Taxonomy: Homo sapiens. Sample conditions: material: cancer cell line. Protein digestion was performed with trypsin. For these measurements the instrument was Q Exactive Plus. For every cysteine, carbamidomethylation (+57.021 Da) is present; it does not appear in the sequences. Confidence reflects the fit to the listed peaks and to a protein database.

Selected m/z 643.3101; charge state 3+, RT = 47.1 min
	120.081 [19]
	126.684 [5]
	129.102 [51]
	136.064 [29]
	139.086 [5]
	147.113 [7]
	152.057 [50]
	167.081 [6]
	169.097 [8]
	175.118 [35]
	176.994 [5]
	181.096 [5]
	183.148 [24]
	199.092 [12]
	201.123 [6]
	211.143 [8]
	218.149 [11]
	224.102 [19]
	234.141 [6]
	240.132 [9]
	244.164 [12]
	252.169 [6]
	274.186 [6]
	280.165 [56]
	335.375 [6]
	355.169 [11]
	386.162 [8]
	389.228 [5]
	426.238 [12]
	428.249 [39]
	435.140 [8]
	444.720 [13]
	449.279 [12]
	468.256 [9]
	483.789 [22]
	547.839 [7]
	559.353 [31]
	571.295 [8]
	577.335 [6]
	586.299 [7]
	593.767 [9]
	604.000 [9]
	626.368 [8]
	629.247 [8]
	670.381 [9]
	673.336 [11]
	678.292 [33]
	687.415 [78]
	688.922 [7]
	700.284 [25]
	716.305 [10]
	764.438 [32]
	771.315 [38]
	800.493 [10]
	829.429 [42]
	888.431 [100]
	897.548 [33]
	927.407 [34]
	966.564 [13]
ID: HVS[Phospho]PAGAAVGIPLSEDEAK
Estimated confidence: 90%
PTMs: phosphorylation on S3; Molecular formula: C80H131N22O31P; Theoretical neutral mass: 1926.9088 Da; Mass error: -0.2 ppm; Intensity explained: 35%; Bond coverage: 8 of 18; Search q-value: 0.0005; From protein: Bifunctional purine biosynthesis protein ATIC (ATIC, P31939); Protein positions: 267-285; Observed mass: 1926.908 Da
Peak annotations:
147.113  y1
218.149  y2
678.292  y6
888.431  y8
444.720  y8++
629.247  b6
700.284  b7
771.315  b8
386.162  b8++
927.407  b10
129.102  y1-H2O
201.123  y2-NH3
673.336  b8-H3PO4
829.429  b10-H3PO4